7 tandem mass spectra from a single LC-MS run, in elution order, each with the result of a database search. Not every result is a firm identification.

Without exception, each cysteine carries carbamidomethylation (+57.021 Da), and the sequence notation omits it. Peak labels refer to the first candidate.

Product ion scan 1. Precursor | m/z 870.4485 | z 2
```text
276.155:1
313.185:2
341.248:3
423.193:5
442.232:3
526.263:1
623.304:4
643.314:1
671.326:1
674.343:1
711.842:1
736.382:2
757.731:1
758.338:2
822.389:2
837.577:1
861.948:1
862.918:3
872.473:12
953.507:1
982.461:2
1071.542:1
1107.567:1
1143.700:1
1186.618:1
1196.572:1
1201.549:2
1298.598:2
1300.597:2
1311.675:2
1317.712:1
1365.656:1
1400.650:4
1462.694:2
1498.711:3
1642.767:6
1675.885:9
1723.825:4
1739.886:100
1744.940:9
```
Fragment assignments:
y2+ 276.155
b3+ 341.248
y3+ 423.193
y5+ 623.304
y6+ 736.382
precursor-NH3++ 861.948
y8+ 982.461
b11-H2O+ 1186.618
y11+ 1298.598
b12+ 1317.712
y13+ 1498.711
precursor+ 1739.886
Hits: {"IKVTTSQDMLSIM[Oxidation]EK": 0.90}
Share of listed intensity explained: 62%
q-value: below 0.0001
Neutral mass: 1738.882 Da

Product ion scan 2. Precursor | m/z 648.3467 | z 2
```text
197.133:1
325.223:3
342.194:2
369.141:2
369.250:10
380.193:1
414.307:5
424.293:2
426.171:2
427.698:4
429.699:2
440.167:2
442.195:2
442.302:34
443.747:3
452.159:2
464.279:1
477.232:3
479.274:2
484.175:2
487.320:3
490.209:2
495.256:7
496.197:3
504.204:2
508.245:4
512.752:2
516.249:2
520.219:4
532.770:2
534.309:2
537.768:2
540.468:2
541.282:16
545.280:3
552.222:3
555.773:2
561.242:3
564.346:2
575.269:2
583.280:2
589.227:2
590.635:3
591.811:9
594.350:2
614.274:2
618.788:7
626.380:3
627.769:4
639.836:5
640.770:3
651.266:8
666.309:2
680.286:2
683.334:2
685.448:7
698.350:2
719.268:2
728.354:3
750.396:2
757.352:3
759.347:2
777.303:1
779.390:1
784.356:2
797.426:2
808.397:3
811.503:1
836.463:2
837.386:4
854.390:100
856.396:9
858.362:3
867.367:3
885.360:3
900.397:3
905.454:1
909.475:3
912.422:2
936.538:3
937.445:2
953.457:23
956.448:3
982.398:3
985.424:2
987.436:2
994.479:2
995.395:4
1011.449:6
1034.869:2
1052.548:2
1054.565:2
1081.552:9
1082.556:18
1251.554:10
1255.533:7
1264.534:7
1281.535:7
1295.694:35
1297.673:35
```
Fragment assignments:
b3-H2O+ 325.223
a4+ 414.307
b4-H2O+ 424.293
y8++ 427.698
b4+ 442.302
y9++ 477.232
y5+ 495.256
y10-NH3++ 532.770
y10++ 541.282
precursor-NH3++ 639.836
internal-PMMYGA 651.266
y8+ 854.390
y9+ 953.457
y10+ 1081.552
Hits: {"TIKVPMMYGAGK": 0.90}
Share of listed intensity explained: 40%
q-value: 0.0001
Neutral mass: 1294.679 Da

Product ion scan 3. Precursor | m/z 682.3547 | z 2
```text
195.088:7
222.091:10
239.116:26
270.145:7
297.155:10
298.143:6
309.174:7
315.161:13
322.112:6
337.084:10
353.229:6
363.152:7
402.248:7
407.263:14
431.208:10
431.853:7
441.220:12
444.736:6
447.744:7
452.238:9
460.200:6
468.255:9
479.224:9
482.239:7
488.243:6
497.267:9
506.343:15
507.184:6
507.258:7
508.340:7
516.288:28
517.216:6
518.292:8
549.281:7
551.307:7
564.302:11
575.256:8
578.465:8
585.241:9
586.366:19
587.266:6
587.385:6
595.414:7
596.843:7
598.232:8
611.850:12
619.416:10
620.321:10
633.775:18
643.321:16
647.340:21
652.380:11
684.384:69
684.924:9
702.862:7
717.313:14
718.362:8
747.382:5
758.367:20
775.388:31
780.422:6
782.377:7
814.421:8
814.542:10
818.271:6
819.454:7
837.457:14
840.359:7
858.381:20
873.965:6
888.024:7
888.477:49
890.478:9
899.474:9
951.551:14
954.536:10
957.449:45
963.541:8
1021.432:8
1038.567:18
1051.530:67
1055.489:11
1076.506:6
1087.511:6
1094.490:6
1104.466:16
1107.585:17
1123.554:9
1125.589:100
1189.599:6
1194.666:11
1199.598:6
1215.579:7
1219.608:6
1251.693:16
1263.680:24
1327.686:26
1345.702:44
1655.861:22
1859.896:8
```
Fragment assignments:
b2+ 239.116
y3+ 407.263
b9++ 479.224
y4+ 506.343
y5+ 619.416
b8-H2O+ 840.359
b8+ 858.381
y8+ 951.551
b9+ 957.449
y9+ 1038.567
y10-H2O+ 1107.585
y10+ 1125.589
b11-H2O+ 1199.598
Hits: {"THSSNSMLVFLK": 0.99}
Share of listed intensity explained: 22%
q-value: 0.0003
Neutral mass: 1362.695 Da

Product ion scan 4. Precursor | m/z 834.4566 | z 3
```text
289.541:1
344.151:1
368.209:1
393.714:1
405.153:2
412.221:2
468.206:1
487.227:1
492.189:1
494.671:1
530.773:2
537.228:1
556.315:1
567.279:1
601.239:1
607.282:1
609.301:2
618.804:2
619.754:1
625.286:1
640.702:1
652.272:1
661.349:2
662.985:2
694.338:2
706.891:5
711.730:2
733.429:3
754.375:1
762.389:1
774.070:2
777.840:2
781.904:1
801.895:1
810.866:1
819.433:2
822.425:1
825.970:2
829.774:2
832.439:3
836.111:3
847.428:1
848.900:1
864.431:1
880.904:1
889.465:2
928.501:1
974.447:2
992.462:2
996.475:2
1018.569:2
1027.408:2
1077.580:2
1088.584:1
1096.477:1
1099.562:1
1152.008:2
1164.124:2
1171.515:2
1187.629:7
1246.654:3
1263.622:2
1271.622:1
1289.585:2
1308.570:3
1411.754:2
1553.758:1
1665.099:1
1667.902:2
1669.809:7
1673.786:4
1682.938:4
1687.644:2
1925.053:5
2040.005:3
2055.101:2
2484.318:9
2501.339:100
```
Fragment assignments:
b11++ 661.349
b7+ 819.433
b15++ 832.439
b21++ 1164.124
y15+ 1682.938
precursor+ 2501.339
Hits: {"KGYTQQLAFRQPSSAFAAFVKR": 0.60}
Neutral mass: 2500.348 Da

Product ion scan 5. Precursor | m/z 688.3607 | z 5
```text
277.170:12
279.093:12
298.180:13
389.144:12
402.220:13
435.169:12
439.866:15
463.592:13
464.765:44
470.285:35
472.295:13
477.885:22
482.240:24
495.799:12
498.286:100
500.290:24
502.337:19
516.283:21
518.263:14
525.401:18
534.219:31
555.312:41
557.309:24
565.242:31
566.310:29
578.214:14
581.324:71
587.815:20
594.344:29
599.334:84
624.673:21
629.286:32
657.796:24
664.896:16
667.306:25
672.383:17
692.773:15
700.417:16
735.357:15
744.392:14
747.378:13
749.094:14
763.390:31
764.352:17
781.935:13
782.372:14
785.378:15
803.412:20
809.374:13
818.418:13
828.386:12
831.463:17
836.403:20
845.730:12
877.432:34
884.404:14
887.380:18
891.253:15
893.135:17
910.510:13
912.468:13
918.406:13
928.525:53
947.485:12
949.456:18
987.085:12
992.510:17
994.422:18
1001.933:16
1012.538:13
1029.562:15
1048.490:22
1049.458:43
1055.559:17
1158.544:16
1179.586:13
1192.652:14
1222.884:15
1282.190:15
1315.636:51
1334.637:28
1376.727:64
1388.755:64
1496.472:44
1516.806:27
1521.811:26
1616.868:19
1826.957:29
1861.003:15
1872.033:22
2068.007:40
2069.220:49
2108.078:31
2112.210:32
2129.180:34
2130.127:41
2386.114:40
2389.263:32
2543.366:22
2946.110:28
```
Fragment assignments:
y12+++ 463.592
y8++ 464.765
internal-HTDK 482.240
b4+ 498.286
b5-H2O+ 581.324
y10-H2O++ 587.815
b5+ 599.334
b6-H2O+ 744.392
y7+ 831.463
b7+ 877.432
y8-H2O+ 910.510
y8+ 928.525
y9-NH3+ 1012.538
y9+ 1029.562
b9+ 1048.490
y10+ 1192.652
y12+ 1388.755
y18+ 2130.127
y22-H2O+ 2543.366
Hits: {"RMPITYDNGFLFIHTDKPVYTPDQSVKVR": 0.90}
Share of listed intensity explained: 28%
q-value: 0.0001
Neutral mass: 3436.767 Da

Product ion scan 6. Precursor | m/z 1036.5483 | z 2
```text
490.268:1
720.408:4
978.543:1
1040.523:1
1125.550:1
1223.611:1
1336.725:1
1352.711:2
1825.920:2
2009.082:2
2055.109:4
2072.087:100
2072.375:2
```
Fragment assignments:
b4+ 490.268
y6+ 720.408
b8+ 978.543
b9+ 1125.550
y10+ 1223.611
b11+ 1352.711
y15+ 1825.920
precursor+ 2072.087
Hits: {"VFKDVFLEM[Oxidation]NIPYSVVR": 0.90}
Share of listed intensity explained: 92%
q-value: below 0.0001
Neutral mass: 2071.082 Da

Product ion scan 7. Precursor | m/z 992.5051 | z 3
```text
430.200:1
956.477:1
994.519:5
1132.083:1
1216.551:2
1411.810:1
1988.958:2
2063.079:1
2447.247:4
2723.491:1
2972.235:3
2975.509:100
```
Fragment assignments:
y21++ 1132.083
y11+ 1216.551
precursor+ 2975.509
Hits: {"AEDLVGKSLYVSATVILHSGSDMVQAER": 0.60}
Neutral mass: 2974.493 Da

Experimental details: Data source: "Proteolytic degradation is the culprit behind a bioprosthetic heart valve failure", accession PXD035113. Organism(s): Homo sapiens. Enzyme used for proteolysis: trypsin. Recorded on maXis.